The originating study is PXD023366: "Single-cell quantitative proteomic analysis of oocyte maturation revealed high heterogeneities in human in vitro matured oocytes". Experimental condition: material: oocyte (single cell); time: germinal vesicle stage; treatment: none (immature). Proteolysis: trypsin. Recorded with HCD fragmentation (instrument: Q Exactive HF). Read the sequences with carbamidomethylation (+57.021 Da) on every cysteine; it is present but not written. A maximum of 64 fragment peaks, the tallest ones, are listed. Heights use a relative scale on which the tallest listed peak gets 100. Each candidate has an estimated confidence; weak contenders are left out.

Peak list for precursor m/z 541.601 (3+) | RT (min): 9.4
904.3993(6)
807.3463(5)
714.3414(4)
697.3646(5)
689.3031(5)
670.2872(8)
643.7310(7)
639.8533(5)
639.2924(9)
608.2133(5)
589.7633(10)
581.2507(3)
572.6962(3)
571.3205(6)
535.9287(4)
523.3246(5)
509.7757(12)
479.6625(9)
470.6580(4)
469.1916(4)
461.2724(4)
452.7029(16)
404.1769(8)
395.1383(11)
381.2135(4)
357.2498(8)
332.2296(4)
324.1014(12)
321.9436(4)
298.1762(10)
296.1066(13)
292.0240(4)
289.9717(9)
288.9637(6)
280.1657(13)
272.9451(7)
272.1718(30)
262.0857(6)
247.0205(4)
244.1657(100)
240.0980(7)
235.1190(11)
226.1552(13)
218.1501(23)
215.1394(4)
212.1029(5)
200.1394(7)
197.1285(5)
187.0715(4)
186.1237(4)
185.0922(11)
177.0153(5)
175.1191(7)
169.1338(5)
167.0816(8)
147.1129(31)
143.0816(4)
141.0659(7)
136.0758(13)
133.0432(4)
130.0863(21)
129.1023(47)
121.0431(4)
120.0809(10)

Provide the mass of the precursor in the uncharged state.
It comes to 1621.781 Da, via (m/z − 1.00728) × 3.

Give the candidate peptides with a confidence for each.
{"DNDHSRPDIQVQAK": "secure"}

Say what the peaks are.
129.10 y1-H2O, 147.11 y1, 218.15 y2, 130.09 y1-NH3, 589.76 b10++, 639.29 b11++, 200.14 y2-H2O, 571.32 y10++, 639.85 y11++, 697.36 y12++, 469.19 b8++, 535.93 prec-NH3+++, 581.25 b10-NH3++

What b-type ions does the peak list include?
b8, b10 and b11.